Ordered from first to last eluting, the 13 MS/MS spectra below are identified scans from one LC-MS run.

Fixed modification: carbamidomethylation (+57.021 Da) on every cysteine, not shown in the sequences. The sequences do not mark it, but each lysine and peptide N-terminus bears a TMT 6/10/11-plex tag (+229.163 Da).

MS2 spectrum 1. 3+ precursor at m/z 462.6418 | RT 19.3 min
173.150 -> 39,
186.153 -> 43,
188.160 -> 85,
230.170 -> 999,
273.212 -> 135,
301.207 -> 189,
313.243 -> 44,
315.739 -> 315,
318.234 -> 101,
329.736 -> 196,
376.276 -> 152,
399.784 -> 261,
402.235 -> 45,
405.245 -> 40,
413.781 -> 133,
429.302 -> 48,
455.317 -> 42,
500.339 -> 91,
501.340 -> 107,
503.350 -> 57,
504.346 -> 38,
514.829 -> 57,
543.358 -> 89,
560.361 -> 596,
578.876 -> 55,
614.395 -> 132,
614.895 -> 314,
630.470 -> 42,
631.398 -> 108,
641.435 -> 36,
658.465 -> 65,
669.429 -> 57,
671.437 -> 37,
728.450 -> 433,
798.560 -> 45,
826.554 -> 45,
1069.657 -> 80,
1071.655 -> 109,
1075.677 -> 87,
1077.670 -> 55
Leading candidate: AKPAPSK, probability 99%
Modifications: only the fixed ones
Calculated mass: 1384.9011 Da
Share of listed intensity explained: 58%
Residues the ladder does not order: P5-S6
Assigned peaks: 376.276 [y1] | 560.361 [y3] | 631.398 [y4] | 728.450 [y5] | 543.358 [y6++] | 301.207 [b1] | 658.465 [b2] | 329.736 [b2++] | 826.554 [b4] | 413.781 [b4++] | 641.435 [b2-NH3] | 273.212 [a1] | 630.470 [a2] | 798.560 [a4] | 230.170 [intact tag]

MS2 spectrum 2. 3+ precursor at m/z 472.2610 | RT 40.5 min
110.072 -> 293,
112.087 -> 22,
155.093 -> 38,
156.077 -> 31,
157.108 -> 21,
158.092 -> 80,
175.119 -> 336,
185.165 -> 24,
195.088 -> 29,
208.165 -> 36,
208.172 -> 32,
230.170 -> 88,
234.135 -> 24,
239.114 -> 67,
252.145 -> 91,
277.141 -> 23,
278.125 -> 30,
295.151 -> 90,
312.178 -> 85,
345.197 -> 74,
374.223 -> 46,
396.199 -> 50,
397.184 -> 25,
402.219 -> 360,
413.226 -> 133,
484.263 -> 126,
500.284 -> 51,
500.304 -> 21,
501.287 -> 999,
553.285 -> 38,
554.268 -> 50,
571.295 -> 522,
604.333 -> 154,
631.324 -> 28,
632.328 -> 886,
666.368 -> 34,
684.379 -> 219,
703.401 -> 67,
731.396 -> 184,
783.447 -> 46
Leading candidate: DGVMVLSATHR, probability 99%
Modifications: only the fixed ones
Calculated mass: 1413.7601 Da
Share of listed intensity explained: 92%
Residues the ladder does not order: none
Assigned peaks: 175.119 [y1] | 312.178 [y2] | 413.226 [y3] | 484.263 [y4] | 571.295 [y5] | 684.379 [y6] | 783.447 [y7] | 345.197 [b1] | 402.219 [b2] | 501.287 [b3] | 632.328 [b4] | 731.396 [b5] | 157.108 [y1-H2O] | 158.092 [y1-NH3] | 295.151 [y2-NH3] | 396.199 [y3-NH3] | 553.285 [y5-H2O] | 554.268 [y5-NH3] | 666.368 [y6-H2O] | 374.223 [a2] | 604.333 [a4] | 703.401 [a5] | 239.114 [TH internal] | 397.184 [SATH internal] | 110.072 [imm H] | 112.087 [imm R-NH3] | 230.170 [intact tag]

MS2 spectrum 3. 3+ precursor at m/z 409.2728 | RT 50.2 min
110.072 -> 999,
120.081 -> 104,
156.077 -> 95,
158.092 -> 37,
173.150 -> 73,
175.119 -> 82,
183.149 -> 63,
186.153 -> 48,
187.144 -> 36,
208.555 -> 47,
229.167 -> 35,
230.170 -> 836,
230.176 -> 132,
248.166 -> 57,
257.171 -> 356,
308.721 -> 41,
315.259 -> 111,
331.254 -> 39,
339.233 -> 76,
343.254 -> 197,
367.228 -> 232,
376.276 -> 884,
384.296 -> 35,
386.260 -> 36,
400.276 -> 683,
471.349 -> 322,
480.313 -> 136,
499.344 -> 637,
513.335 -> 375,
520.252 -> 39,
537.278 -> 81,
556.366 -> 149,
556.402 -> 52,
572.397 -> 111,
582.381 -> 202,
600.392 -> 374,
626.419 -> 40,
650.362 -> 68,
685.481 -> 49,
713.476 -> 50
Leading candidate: LGVTLHK, probability 99%
Modifications: only the fixed ones
Calculated mass: 1224.7960 Da
Share of listed intensity explained: 78%
Residues the ladder does not order: none
Assigned peaks: 376.276 [y1] | 513.335 [y2] | 257.171 [y2++] | 626.419 [y3] | 343.254 [b1] | 400.276 [b2] | 499.344 [b3] | 600.392 [b4] | 713.476 [b5] | 582.381 [b4-H2O] | 315.259 [a1] | 471.349 [a3] | 572.397 [a4] | 685.481 [a5] | 110.072 [imm H] | 230.170 [intact tag]

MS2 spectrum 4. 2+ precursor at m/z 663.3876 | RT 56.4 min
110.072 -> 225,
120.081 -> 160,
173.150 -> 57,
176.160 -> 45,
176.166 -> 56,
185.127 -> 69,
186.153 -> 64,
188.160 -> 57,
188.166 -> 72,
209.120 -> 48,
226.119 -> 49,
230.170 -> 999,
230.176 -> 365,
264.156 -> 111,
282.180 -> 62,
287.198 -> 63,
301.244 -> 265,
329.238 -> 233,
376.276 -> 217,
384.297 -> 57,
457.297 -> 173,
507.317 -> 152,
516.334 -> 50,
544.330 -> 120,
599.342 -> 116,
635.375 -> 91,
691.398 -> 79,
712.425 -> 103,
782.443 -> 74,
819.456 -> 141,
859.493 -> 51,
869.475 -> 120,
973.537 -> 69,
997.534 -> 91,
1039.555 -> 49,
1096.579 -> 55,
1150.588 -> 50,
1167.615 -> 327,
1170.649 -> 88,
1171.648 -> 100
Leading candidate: VQSFQMK, probability 99%
Modifications: only the fixed ones
Calculated mass: 1324.7579 Da
Share of listed intensity explained: 55%
Residues the ladder does not order: none
Assigned peaks: 376.276 [y1] | 507.317 [y2] | 635.375 [y3] | 782.443 [y4] | 869.475 [y5] | 997.534 [y6] | 329.238 [b1] | 457.297 [b2] | 544.330 [b3] | 691.398 [b4] | 819.456 [b5] | 301.244 [a1] | 516.334 [a3] | 120.081 [imm F] | 230.170 [intact tag]

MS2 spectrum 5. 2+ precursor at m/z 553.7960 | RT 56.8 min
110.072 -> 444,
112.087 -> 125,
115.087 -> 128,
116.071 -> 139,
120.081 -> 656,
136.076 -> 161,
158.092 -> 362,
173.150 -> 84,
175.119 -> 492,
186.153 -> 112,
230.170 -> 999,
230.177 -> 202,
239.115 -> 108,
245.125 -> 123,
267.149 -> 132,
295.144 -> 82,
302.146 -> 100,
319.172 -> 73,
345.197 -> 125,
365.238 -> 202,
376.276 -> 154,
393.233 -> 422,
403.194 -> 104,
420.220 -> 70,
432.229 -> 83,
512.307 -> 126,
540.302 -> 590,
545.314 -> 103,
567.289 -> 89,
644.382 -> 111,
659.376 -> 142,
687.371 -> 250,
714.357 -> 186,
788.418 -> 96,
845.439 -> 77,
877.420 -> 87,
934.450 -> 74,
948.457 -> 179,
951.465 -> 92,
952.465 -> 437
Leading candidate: YFFTGSR, probability 99%
Modifications: only the fixed ones
Calculated mass: 1105.5759 Da
Share of listed intensity explained: 68%
Residues the ladder does not order: none
Assigned peaks: 175.119 [y1] | 319.172 [y3] | 420.220 [y4] | 567.289 [y5] | 714.357 [y6] | 393.233 [b1] | 540.302 [b2] | 687.371 [b3] | 788.418 [b4] | 845.439 [b5] | 158.092 [y1-NH3] | 245.125 [y2-NH3] | 302.146 [y3-NH3] | 403.194 [y4-NH3] | 365.238 [a1] | 512.307 [a2] | 659.376 [a3] | 267.149 [FF-CO internal] | 295.144 [FF internal] | 112.087 [imm R-NH3] | 120.081 [imm F] | 136.076 [imm Y] | 230.170 [intact tag]

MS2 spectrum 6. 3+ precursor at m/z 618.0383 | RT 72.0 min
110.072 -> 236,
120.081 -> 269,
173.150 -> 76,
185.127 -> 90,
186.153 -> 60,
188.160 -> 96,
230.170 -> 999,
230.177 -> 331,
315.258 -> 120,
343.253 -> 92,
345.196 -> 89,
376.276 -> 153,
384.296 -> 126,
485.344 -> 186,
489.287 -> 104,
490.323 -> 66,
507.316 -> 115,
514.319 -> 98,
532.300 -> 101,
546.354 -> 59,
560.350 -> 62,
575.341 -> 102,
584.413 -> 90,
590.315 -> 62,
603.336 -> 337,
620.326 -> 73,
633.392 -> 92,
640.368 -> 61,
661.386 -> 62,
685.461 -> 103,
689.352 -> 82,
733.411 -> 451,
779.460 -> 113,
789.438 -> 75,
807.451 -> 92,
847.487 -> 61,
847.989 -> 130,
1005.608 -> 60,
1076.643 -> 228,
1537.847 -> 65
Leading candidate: LGNFTKPEMK, probability 99%
Modifications: only the fixed ones
Calculated mass: 1851.0897 Da
Share of listed intensity explained: 43%
Residues the ladder does not order: G2-N3, T5-K6, P7-E8
Assigned peaks: 376.276 [y1] | 507.316 [y2] | 733.411 [y4] | 343.253 [b1] | 514.319 [b3] | 661.386 [b4] | 560.350 [b6++] | 315.258 [a1] | 633.392 [a4] | 120.081 [imm F] | 230.170 [intact tag]

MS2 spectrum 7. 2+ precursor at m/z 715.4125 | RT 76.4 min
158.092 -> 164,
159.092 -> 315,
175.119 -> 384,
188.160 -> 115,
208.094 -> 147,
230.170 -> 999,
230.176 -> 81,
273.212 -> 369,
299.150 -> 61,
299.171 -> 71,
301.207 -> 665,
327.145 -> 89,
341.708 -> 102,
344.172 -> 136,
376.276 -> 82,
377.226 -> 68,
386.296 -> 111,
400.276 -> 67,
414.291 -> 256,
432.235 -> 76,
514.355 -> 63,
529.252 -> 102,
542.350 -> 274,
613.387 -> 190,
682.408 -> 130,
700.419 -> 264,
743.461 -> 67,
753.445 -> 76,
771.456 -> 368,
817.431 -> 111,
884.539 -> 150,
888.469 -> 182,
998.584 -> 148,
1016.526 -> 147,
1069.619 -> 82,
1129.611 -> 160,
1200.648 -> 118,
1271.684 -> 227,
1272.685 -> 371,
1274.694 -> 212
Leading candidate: ALQASALNAWR, probability 99%
Modifications: only the fixed ones
Calculated mass: 1428.8040 Da
Share of listed intensity explained: 78%
Residues the ladder does not order: none
Assigned peaks: 175.119 [y1] | 432.235 [y3] | 817.431 [y7] | 888.469 [y8] | 1016.526 [y9] | 1129.611 [y10] | 301.207 [b1] | 414.291 [b2] | 542.350 [b3] | 613.387 [b4] | 700.419 [b5] | 771.456 [b6] | 884.539 [b7] | 998.584 [b8] | 1069.619 [b9] | 158.092 [y1-NH3] | 344.172 [y2-NH3] | 529.252 [y4-NH3] | 682.408 [b5-H2O] | 753.445 [b6-H2O] | 273.212 [a1] | 386.296 [a2] | 514.355 [a3] | 743.461 [a6] | 299.171 [ALN internal] | 159.092 [imm W] | 230.170 [intact tag]

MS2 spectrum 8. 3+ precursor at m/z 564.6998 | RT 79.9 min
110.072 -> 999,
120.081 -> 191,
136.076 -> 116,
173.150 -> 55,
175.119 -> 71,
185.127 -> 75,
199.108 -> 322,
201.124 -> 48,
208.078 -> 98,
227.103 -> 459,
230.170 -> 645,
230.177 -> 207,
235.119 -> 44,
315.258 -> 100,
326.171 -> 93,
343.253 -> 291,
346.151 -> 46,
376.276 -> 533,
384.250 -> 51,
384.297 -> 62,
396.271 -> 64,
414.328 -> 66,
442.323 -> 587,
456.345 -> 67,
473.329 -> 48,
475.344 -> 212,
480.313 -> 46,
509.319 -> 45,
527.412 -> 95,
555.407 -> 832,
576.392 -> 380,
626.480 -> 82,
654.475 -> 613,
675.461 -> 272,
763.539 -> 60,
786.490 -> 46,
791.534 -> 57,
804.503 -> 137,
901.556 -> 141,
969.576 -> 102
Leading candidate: LVIVHPEVTVK, probability 99%
Modifications: only the fixed ones
Calculated mass: 1691.0751 Da
Share of listed intensity explained: 85%
Residues the ladder does not order: none
Assigned peaks: 376.276 [y1] | 475.344 [y2] | 576.392 [y3] | 675.461 [y4] | 804.503 [y5] | 901.556 [y6] | 343.253 [b1] | 442.323 [b2] | 555.407 [b3] | 654.475 [b4] | 791.534 [b5] | 396.271 [b5++] | 509.319 [b7++] | 786.490 [y5-H2O] | 315.258 [a1] | 414.328 [a2] | 527.412 [a3] | 626.480 [a4] | 763.539 [a5] | 199.108 [PE-CO internal] | 201.124 [VT internal] | 227.103 [PE internal] | 235.119 [HP internal] | 326.171 [PEV internal] | 110.072 [imm H] | 230.170 [intact tag]

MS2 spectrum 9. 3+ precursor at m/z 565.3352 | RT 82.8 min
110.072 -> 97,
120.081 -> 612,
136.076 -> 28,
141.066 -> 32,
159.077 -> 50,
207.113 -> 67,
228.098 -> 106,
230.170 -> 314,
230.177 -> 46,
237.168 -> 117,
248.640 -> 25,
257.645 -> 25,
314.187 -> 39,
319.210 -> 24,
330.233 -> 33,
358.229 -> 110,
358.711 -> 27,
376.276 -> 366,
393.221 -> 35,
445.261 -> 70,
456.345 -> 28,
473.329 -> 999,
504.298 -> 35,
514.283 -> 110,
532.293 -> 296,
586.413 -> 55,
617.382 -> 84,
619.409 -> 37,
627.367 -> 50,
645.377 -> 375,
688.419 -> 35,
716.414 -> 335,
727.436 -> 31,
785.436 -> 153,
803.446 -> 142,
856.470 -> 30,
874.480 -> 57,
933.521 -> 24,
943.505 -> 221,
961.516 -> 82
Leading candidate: QSSLASASFLPK, probability 99%
Modifications: only the fixed ones
Calculated mass: 1692.9816 Da
Share of listed intensity explained: 89%
Residues the ladder does not order: none
Assigned peaks: 376.276 [y1] | 473.329 [y2] | 237.168 [y2++] | 586.413 [y3] | 358.229 [b1] | 445.261 [b2] | 532.293 [b3] | 645.377 [b4] | 716.414 [b5] | 803.446 [b6] | 874.480 [b7] | 961.516 [b8] | 514.283 [b3-H2O] | 627.367 [b4-H2O] | 785.436 [b6-H2O] | 856.470 [b7-H2O] | 943.505 [b8-H2O] | 330.233 [a1] | 504.298 [a3] | 617.382 [a4] | 688.419 [a5] | 933.521 [a8] | 141.066 [AS-H2O internal] | 159.077 [AS internal] | 120.081 [imm F] | 230.170 [intact tag]

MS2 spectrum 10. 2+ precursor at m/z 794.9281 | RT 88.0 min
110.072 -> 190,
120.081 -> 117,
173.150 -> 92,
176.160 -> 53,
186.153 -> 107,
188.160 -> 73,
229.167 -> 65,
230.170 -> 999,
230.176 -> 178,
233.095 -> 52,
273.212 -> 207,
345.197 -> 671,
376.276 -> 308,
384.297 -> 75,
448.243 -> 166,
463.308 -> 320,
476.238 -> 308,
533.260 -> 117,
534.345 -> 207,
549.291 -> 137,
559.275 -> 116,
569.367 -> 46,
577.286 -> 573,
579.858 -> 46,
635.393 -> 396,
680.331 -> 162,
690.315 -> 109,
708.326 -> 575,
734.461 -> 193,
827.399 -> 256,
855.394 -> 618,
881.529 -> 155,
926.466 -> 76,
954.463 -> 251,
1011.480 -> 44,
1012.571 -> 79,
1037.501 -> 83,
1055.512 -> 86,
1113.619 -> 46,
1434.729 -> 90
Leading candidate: DMTMFVTASK, probability 99%
Modifications: only the fixed ones
Calculated mass: 1587.8406 Da
Share of listed intensity explained: 84%
Residues the ladder does not order: none
Assigned peaks: 376.276 [y1] | 463.308 [y2] | 534.345 [y3] | 635.393 [y4] | 734.461 [y5] | 881.529 [y6] | 1012.571 [y7] | 1113.619 [y8] | 345.197 [b1] | 476.238 [b2] | 577.286 [b3] | 708.326 [b4] | 855.394 [b5] | 954.463 [b6] | 1055.512 [b7] | 559.275 [b3-H2O] | 690.315 [b4-H2O] | 1037.501 [b7-H2O] | 448.243 [a2] | 549.291 [a3] | 680.331 [a4] | 827.399 [a5] | 926.466 [a6] | 233.095 [MT internal] | 120.081 [imm F] | 230.170 [intact tag]

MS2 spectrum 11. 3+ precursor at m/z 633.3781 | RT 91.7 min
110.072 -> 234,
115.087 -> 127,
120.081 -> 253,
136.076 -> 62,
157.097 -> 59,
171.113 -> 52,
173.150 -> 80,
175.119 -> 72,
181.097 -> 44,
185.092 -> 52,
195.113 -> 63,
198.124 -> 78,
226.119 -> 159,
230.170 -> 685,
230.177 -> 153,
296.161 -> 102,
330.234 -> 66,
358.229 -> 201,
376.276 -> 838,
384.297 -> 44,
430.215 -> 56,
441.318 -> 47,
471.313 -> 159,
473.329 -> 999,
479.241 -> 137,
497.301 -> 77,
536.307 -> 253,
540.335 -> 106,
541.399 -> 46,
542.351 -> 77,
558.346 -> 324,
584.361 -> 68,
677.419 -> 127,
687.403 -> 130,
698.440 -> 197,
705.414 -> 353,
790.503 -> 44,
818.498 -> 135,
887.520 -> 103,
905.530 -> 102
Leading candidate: QLSFISPPTPQPK, probability 99%
Modifications: only the fixed ones
Calculated mass: 1897.1079 Da
Share of listed intensity explained: 79%
Residues the ladder does not order: P7-T9, P10-Q11
Assigned peaks: 376.276 [y1] | 473.329 [y2] | 698.440 [y4] | 497.301 [y7++] | 358.229 [b1] | 471.313 [b2] | 558.346 [b3] | 705.414 [b4] | 818.498 [b5] | 905.530 [b6] | 584.361 [y3-NH3] | 540.335 [b3-H2O] | 687.403 [b4-H2O] | 887.520 [b6-H2O] | 330.234 [a1] | 677.419 [a4] | 790.503 [a5] | 157.097 [SP-CO internal] | 185.092 [SP internal] | 195.113 [PP internal] | 198.124 [PQ-CO internal] | 226.119 [PQ internal] | 296.161 [PPT internal] | 120.081 [imm F] | 230.170 [intact tag]

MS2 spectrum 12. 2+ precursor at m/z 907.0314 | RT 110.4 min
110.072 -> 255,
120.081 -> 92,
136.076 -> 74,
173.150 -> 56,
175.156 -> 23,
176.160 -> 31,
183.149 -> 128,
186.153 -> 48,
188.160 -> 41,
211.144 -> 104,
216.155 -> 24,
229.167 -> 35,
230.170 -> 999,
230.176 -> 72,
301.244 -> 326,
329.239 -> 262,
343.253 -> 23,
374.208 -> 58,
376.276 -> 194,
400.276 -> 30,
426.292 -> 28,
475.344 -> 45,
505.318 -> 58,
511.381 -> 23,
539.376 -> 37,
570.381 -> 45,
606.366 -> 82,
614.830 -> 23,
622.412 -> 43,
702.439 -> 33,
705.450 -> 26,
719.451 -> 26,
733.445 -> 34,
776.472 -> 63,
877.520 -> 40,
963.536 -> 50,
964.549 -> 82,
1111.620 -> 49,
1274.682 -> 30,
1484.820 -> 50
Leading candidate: VPIYFSTGLTEK, probability 99%
Modifications: only the fixed ones
Calculated mass: 1812.0439 Da
Share of listed intensity explained: 76%
Residues the ladder does not order: none
Assigned peaks: 376.276 [y1] | 505.318 [y2] | 606.366 [y3] | 719.451 [y4] | 776.472 [y5] | 877.520 [y6] | 964.549 [y7] | 1111.620 [y8] | 1274.682 [y9] | 1484.820 [y11] | 329.239 [b1] | 426.292 [b2] | 539.376 [b3] | 702.439 [b4] | 301.244 [a1] | 511.381 [a3] | 183.149 [PI-CO internal] | 211.144 [PI internal] | 374.208 [PIY internal] | 120.081 [imm F] | 136.076 [imm Y] | 230.170 [intact tag]

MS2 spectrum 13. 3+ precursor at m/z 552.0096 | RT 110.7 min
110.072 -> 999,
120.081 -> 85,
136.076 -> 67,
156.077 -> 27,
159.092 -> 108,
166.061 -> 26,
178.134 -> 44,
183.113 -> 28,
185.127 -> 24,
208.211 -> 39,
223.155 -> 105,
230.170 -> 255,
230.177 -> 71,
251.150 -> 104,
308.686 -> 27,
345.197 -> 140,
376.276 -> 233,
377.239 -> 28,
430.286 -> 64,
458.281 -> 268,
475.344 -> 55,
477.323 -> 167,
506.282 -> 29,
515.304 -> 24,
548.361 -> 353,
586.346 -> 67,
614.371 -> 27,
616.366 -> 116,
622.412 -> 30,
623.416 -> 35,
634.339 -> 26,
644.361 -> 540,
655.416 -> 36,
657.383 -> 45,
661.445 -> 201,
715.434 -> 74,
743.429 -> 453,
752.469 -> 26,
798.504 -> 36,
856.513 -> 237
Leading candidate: DLWVLHLATK, probability 99%
Modifications: only the fixed ones
Calculated mass: 1653.0020 Da
Share of listed intensity explained: 85%
Residues the ladder does not order: none
Assigned peaks: 376.276 [y1] | 477.323 [y2] | 548.361 [y3] | 661.445 [y4] | 798.504 [y5] | 655.416 [y9++] | 345.197 [b1] | 458.281 [b2] | 644.361 [b3] | 743.429 [b4] | 856.513 [b5] | 430.286 [a2] | 616.366 [a3] | 715.434 [a4] | 185.127 [LA internal] | 223.155 [LH-CO internal] | 251.150 [LH internal] | 110.072 [imm H] | 159.092 [imm W] | 230.170 [intact tag]

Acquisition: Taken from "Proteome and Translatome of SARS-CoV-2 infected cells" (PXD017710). Sample: Homo sapiens. Sample conditions: run type: fraction series; material: cells; fraction: 7. The enzyme used for digestion was trypsin. Recorded with HCD fragmentation (instrument: Q Exactive HF).